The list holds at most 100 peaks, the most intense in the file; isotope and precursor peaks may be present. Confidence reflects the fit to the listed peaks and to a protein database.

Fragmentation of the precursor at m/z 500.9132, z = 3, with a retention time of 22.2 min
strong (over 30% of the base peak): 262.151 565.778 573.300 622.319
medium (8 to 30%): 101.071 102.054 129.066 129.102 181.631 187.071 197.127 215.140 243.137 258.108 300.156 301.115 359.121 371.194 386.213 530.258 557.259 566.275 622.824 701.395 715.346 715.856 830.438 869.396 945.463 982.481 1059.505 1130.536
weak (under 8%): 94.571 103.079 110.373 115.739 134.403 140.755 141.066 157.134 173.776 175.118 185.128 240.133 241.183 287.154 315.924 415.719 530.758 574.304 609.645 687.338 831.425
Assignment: AGELANDEKPVDSR [99%]
Mods: none
Molecular formula: C61H101N19O25
Error: -2.5 ppm
Matched intensity: 80%
Bond coverage: 11 of 13
Protein: Importin subunit beta-1 (KPNB1, Q9FJD4)
Protein positions: 43-56
Observed mass: 1499.718 Da
Termini: one end was not made by the enzyme
Peak annotations: a2 = 101.071; immonium E = 102.054; b2 = 129.066; internal LA-28 = 157.134; y1 = 175.118; internal LA = 185.128; internal GE = 187.071; internal PV = 197.127; internal EL-28 = 215.140; internal EL = 243.137; b3 = 258.108; y2 = 262.151; y5^2+ = 287.154; internal GEL = 300.156; internal AND = 301.115; internal NDE = 359.121; b4 = 371.194; y7^2+ = 415.719; y9^2+ = 530.258; y9^2+ iso1 = 530.758; y10-17^2+ = 557.259; y10^2+ = 565.778; y10^2+ iso1 = 566.275; y5 = 573.300; y5 iso1 = 574.304; y11^2+ = 622.319; y11^2+ iso1 = 622.824; y6 = 701.395; y13^2+ = 715.346; y7 = 830.438; y8 = 945.463; y9 = 1059.505; y10 = 1130.536

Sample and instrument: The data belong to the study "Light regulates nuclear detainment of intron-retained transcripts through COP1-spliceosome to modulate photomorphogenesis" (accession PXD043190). Sample from Arabidopsis thaliana. The sample: genotype: DCS2 overexpression (YFP tag); treatment: immunoprecipitation bait DCS2 (YFP tag). The proteins underwent trypsin digestion. Instrument: Orbitrap Fusion; fragmentation: HCD.